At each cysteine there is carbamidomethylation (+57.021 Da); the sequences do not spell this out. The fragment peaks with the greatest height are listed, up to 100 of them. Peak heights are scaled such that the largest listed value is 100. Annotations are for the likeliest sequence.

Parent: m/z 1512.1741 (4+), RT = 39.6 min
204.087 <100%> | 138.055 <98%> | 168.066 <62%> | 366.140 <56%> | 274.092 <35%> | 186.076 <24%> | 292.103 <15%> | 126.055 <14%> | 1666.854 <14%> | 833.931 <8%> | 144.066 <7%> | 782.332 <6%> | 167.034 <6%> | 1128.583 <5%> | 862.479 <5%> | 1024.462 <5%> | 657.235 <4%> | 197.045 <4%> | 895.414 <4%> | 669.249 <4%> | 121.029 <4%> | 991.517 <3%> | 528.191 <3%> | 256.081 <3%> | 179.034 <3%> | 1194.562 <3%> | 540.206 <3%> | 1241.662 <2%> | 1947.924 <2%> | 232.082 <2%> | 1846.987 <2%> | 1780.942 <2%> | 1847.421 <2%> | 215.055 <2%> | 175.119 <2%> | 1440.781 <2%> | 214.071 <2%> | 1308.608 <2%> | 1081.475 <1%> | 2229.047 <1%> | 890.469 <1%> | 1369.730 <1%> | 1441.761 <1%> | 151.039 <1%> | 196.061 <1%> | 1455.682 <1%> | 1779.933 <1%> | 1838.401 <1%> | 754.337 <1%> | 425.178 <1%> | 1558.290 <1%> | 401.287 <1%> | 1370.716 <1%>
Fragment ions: nothing assigned
Interpretation: unknown
Measured neutral mass: 6044.667 Da

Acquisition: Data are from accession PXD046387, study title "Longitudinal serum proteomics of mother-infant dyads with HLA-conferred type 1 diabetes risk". The sample originates from Homo sapiens. Conditions of this sample: material: serum; clinical group: HLA-conferred type 1 diabetes risk; time: time of delivery. Peptides were generated by digestion with trypsin. The fragmentation method was HCD, and the measurements were made on Q Exactive HF.